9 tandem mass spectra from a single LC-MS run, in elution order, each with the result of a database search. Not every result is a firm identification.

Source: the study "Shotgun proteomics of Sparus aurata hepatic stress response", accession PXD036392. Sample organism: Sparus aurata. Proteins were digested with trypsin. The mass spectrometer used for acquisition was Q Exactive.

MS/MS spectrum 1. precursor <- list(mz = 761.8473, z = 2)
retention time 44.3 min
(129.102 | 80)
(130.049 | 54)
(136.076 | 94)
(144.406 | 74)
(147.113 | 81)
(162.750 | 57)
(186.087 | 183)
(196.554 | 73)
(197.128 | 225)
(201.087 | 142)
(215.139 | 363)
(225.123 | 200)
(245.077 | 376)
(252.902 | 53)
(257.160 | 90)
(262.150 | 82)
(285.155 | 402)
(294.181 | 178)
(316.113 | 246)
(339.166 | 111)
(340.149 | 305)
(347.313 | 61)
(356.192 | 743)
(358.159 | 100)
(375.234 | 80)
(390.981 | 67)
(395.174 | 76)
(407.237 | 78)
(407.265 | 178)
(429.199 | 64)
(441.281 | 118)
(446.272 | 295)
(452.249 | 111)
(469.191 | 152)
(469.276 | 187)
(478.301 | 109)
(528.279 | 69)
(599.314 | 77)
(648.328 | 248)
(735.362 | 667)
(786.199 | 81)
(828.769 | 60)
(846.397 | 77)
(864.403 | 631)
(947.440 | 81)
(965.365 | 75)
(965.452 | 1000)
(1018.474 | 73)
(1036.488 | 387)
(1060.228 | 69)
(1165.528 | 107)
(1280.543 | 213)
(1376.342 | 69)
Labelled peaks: [(262.150, "y2+"), (375.234, "y3+"), (446.272, "y4+"), (648.328, "y6+"), (735.362, "y7+"), (864.403, "y8+"), (965.452, "y9+"), (1036.488, "y10+"), (1165.528, "y11+"), (358.159, "b3+"), (846.397, "y8-H2O+"), (947.440, "y9-H2O+"), (1018.474, "y10-H2O+"), (225.123, "b2-H2O+"), (340.149, "b3-H2O+"), (469.191, "b4-H2O+"), (215.139, "a2+"), (201.087, "int. EA"), (245.077, "int. DE"), (316.113, "int. DEA"), (429.199, "int. LDEA")]
Likeliest peptide: ELDEATESSDALSR
Posterior probability: 99%
Other possibilities: none
Matched intensity: 57%

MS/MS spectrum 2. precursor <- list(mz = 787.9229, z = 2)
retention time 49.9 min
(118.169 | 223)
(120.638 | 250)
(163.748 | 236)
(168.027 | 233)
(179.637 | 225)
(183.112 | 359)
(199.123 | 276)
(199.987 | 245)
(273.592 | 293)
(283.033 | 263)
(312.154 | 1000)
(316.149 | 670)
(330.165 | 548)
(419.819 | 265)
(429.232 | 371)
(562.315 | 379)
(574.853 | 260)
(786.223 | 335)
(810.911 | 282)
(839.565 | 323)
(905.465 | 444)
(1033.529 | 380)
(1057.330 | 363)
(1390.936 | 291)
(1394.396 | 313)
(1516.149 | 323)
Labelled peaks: [(562.315, "y5+"), (905.465, "y8+"), (1033.529, "y9+"), (330.165, "b3+"), (429.232, "b4+"), (183.112, "b2-H2O+"), (312.154, "b3-H2O+"), (316.149, "int. SEV")]
Likeliest peptide: LSEVIQTNQNLTSK
Posterior probability: 90%
Other possibilities: none
Matched intensity: 45%

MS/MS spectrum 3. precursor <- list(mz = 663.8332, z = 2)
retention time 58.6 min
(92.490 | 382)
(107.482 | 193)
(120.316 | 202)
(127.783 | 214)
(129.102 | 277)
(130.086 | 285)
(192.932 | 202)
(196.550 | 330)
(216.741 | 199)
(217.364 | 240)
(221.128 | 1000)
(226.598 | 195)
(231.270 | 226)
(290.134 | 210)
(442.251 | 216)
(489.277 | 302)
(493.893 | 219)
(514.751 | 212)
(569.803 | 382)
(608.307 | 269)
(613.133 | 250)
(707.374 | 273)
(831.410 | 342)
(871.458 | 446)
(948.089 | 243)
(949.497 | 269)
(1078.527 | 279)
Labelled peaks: [(608.307, "y5+"), (707.374, "y6+"), (949.497, "y8+"), (1078.527, "y9+"), (129.102, "y1-H2O+"), (130.086, "y1-NH3+"), (221.128, "a2+")]
Likeliest peptide: TFEEIVMDSKK
Posterior probability: 90%
Other possibilities: none
Matched intensity: 34%

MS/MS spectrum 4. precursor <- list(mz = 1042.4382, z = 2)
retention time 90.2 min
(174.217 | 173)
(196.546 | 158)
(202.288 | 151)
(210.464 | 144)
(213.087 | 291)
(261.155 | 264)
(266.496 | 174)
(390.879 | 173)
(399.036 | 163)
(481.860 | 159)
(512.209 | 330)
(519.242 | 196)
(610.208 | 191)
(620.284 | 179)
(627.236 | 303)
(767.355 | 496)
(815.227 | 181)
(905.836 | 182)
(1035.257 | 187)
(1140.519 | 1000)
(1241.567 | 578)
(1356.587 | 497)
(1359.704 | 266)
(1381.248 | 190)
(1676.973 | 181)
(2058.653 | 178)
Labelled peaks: [(261.155, "y2+"), (519.242, "y4+"), (620.284, "y5+"), (767.355, "y6+"), (1140.519, "y9+"), (1241.567, "y10+"), (1356.587, "y11+"), (213.087, "int. PD"), (512.209, "int. PDNNA"), (627.236, "int. PDNNAD")]
Likeliest peptide: DTPDNNADTPFEFTEENK
Posterior probability: 90%
Other possibilities: none
Matched intensity: 59%

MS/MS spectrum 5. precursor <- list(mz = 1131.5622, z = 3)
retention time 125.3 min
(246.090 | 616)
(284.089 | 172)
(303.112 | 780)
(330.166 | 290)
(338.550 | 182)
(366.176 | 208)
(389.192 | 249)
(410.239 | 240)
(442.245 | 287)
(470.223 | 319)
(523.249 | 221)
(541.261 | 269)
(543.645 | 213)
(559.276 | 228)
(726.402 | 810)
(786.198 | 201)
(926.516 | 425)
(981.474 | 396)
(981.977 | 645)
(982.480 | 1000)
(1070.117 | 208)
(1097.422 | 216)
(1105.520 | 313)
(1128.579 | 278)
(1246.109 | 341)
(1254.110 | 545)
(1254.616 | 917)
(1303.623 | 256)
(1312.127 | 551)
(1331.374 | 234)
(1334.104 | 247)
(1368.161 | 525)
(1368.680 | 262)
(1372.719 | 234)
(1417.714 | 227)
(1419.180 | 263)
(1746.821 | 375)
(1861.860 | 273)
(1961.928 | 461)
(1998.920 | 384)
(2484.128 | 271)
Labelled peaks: [(726.402, "y6+"), (926.516, "y8+"), (1128.579, "y10+"), (1746.821, "y16+"), (1861.860, "y17+"), (1998.920, "y18+"), (1254.110, "y23++"), (1368.161, "y25++"), (1417.714, "y26++"), (559.276, "b6+"), (981.977, "b19++"), (541.261, "b6-H2O+"), (330.166, "int. SEL"), (410.239, "int. PQAL"), (982.480, "b19++ isotope"), (1254.616, "y23++ isotope")]
Likeliest peptide: ASASELVIDPQALVHDSQTSSQSDLSPGHLFR
Posterior probability: 90%
Other possibilities: none
Matched intensity: 49%

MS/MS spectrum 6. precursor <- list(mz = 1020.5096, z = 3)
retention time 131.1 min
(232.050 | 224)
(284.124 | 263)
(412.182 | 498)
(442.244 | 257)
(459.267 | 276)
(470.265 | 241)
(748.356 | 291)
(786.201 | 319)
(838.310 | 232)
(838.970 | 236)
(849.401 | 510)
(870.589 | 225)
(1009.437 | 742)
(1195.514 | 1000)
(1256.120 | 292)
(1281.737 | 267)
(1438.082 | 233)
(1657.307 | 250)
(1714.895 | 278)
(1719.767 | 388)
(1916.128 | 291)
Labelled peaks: [(459.267, "y4+"), (748.356, "y7+"), (849.401, "y8+"), (1009.437, "y9+"), (1195.514, "y10+"), (1719.767, "y15+"), (442.244, "y4-NH3+"), (284.124, "int. PAD"), (412.182, "int. PADQ")]
Likeliest peptide: AVPLSTANVATTLTPADQLWC[Carbamidomethyl]TSSDNAVR
Posterior probability: 60%
Other possibilities: none

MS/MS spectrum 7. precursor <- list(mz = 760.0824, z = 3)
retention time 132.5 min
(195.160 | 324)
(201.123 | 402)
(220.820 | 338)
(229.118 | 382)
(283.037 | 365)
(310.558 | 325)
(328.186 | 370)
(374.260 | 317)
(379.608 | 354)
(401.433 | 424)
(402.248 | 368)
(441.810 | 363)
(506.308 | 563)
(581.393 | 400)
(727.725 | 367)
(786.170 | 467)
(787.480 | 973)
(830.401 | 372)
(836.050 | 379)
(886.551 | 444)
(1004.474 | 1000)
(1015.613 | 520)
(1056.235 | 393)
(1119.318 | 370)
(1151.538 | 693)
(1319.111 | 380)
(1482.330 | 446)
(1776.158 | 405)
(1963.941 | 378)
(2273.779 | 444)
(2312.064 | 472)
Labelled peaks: [(402.248, "y3+"), (830.401, "y7+"), (1004.474, "y9+"), (1151.538, "y10+"), (506.308, "b5+"), (787.480, "b8+"), (886.551, "b9+")]
Likeliest peptide: VLHGVPALVQLFSSDNQAVQR
Posterior probability: 90%
Other possibilities: none
Matched intensity: 32%

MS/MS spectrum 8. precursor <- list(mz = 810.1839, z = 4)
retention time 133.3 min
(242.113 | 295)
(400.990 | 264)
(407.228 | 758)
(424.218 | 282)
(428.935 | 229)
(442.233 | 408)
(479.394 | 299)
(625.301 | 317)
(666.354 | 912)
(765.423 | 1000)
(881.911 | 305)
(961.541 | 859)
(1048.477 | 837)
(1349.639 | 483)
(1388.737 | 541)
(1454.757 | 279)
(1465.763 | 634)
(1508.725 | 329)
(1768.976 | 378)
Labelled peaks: [(666.354, "y6+"), (765.423, "y7+"), (961.541, "y9+"), (1388.737, "y14+"), (1465.763, "b13+")]
Likeliest peptide: KPIHLSFDIDAIDPSVTPATGTPVVGGLTYR
Posterior probability: 60%
Other possibilities: none
Probable co-eluting peptide: ISATSIFFESMPYK/2 at m/z 810.90, with y3+ 407.228, y5+ 625.301, y8+ 1048.477, y11+ 1349.639

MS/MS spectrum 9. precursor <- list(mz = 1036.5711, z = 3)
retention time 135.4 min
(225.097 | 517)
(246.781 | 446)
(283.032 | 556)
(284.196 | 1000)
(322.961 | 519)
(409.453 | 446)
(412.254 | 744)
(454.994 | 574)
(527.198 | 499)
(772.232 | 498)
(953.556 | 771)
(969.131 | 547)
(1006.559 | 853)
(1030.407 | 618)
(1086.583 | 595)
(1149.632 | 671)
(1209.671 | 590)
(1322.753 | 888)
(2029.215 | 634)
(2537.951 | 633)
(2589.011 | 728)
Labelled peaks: [(953.556, "y9+"), (1209.671, "y11+"), (1322.753, "y12+"), (284.196, "b3+")]
Likeliest peptide: IAVLGATGQTGQYLVNQALQQGHTVTAIVR
Posterior probability: 60%
Other possibilities: none